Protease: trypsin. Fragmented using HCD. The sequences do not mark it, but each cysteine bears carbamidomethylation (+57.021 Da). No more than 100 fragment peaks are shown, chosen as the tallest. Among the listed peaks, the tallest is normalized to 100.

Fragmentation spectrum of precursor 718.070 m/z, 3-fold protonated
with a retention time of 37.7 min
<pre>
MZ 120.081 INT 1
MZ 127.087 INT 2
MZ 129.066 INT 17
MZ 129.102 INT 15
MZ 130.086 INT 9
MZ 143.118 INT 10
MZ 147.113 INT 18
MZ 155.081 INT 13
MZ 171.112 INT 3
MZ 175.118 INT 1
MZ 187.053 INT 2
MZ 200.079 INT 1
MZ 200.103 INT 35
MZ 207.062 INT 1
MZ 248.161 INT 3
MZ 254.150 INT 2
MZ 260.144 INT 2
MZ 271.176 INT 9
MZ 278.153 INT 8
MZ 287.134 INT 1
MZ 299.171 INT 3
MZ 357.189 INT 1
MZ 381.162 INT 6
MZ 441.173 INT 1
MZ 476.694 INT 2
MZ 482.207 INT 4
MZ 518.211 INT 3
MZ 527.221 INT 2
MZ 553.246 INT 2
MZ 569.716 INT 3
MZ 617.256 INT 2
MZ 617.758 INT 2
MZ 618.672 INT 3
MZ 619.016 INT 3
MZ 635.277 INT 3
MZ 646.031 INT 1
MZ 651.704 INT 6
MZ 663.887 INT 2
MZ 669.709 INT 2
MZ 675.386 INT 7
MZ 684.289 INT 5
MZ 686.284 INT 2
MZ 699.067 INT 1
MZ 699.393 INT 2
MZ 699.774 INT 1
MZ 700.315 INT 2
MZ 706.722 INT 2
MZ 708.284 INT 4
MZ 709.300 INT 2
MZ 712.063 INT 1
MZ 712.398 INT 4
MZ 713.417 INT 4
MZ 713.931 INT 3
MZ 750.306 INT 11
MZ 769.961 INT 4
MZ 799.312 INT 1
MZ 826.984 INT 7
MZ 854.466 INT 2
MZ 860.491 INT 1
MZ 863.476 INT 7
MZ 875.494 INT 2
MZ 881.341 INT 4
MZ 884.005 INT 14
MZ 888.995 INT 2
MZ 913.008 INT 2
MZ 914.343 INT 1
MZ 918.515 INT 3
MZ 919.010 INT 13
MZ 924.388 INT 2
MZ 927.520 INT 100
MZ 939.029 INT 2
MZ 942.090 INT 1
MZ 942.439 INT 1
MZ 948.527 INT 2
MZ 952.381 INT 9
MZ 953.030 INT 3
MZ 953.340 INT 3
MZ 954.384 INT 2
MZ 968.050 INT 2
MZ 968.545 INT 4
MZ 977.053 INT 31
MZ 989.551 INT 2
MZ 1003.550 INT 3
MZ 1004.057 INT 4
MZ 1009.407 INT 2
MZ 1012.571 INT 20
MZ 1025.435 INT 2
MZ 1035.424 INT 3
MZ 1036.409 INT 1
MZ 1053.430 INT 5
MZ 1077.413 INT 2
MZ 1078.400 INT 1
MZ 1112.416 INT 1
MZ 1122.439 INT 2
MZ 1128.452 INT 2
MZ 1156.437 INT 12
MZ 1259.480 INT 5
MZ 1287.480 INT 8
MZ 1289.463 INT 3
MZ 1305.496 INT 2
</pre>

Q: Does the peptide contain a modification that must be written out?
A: The answer is no.

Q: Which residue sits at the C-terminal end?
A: K (lysine).

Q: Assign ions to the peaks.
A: 147.113 y1 +K; 248.161 y2 +T; 663.887 y11^2+; 713.417 y12^2+ +V; 769.961 y13^2+ +I; 826.984 y14^2+ +N; 884.005 y15^2+ +N; 927.520 y16^2+ +S; 977.053 y17^2+ +V; 651.704 y17^3+; 1012.571 y18^2+ +A; 675.386 y18^3+; 699.067 y19^3+ +A; 129.066 b2 +GA; 200.103 b3 +A; 299.171 b4 +V; 953.030 b18^2+; 1003.550 b19^2+ +T; 129.102 y1-H2O; 130.086 y1-NH3; 875.494 y15-NH3^2+; 918.515 y16-H2O^2+; 919.010 y16-NH3^2+; 968.050 y17-H2O^2+; 968.545 y17-NH3^2+; 1004.057 y18-NH3^2+; 271.176 a4; 712.063 precursor-H2O^3+; 712.398 precursor-NH3^3+; 143.118 AV-CO internal; 171.112 AV internal

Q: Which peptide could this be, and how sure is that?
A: GAAVSNNIVVRPSRSPLWTK, probability 99%